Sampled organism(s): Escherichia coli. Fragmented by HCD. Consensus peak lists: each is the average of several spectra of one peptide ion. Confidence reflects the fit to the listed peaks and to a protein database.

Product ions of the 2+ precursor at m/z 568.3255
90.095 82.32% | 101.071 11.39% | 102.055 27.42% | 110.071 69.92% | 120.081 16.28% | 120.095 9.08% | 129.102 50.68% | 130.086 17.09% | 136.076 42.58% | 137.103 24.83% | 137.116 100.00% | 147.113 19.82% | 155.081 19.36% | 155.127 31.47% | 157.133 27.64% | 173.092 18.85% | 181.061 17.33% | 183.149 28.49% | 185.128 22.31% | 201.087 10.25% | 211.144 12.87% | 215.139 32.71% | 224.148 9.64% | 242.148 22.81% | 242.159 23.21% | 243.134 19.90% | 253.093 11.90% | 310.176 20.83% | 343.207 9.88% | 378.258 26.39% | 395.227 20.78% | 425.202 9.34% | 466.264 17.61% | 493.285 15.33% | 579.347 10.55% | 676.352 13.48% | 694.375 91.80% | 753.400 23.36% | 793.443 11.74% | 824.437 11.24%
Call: R[+10.0083]IDAIDVTSK[+8.0142]
Est. probability: 99%
Stretches of unproven order: R1-D3
Fragment ions: 137.116 y1-H2O, 694.375 b6, 155.127 y1, 242.159 y2, 395.227 b3, 466.264 b4, 793.443 b7, 579.347 b5, 343.207 y3, 224.148 y2-H2O